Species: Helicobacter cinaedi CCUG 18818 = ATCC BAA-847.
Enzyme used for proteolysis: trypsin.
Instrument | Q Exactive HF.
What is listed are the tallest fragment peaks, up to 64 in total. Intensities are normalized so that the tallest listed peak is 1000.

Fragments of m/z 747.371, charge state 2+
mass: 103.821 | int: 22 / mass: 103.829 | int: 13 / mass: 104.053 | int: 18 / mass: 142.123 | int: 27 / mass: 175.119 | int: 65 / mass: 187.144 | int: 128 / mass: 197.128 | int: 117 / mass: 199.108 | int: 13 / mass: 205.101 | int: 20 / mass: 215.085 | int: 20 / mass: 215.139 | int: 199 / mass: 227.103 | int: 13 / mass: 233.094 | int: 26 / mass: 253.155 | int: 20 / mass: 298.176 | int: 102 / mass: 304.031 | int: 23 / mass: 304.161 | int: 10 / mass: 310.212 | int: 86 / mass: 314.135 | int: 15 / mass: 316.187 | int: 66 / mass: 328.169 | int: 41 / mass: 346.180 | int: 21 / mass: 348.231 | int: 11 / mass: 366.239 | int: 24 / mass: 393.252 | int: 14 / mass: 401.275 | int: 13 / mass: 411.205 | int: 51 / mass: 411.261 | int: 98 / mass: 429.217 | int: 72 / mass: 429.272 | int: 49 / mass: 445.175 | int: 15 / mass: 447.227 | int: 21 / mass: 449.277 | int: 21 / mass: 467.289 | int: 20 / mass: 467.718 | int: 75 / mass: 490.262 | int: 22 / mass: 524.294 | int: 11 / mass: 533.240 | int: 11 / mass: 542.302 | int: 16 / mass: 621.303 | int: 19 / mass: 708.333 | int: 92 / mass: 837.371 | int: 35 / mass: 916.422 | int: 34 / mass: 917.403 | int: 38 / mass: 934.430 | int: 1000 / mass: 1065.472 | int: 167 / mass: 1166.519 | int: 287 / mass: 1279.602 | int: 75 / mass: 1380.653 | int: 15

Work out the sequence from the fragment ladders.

Precursor neutral mass is 1492.727 Da (m/z 747.371, charge state 2+).

With water plus a proton (19.018) as the starting point, the y ladder from the C-terminus reads:
y1 175.119: +156.101 = R
y2 304.161: +129.042 = E
y4 490.262: +186.101 = a gap, perhaps S + V
y5 621.303: +131.041 = M
y6 708.333: +87.030 = S
y7 837.371: +129.038 = E
y8 934.430: +97.059 = P
y9 1065.472: +131.042 = M
y10 1166.519: +101.047 = T
y11 1279.602: +113.083 = L/I
y12 1380.653: +101.051 = T
Taking the last y ion from MH+ leaves 113.08 = L/I

The b ions, taken from the N-terminus, build up from a proton (1.007):
b2 215.139: +214.132 = a gap, perhaps L/I + T
b4 429.272: +214.133 = a gap, perhaps L/I + T

Combined: LTLTMPESM[186.101 Da]ER. These steps give only the mass of each gap. L is written for L/I.

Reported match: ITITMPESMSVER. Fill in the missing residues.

186.101 = SV (calculated 186.100)
Its calculated mass is 1492.727 Da, and the precursor gives 1492.727.

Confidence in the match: 0.99
Ions assigned: 934.430 [y(8)]; 1166.519 [y(10)]; 215.139 [b(2)]; 1065.472 [y(9)]; 187.144 [a(2)]; 197.128 [b(2)-H2O]; 298.176 [internal-TIT-H2O]; 411.261 [b(4)-H2O]; 708.333 [y(6)]; 310.212 [b(3)-H2O]; 467.718 [y(8)^2]; 1279.602 [y(11)]; 316.187 [internal-TIT]; 175.119 [y(1)]; 429.272 [b(4)]; 328.169 [internal-ITM-H2O]; 917.403 [y(8)-NH3]; 837.371 [y(7)]; 916.422 [y(8)-H2O]; 233.094 [internal-TM]; 490.262 [y(4)]; 346.180 [internal-ITM]; 447.227 [internal-TITM]; 205.101 [internal-TM-CO]; 215.085 [internal-TM-H2O]; 621.303 [y(5)]; 104.053 [imm. M]; 542.302 [b(5)-H2O]; 314.135 [internal-PES]; 445.175 [internal-MPES]; 1380.653 [y(12)]; 401.275 [a(4)]; 199.108 [internal-PE-CO]; 227.103 [internal-PE]; 533.240 [y(9)^2]; 304.161 [y(2)]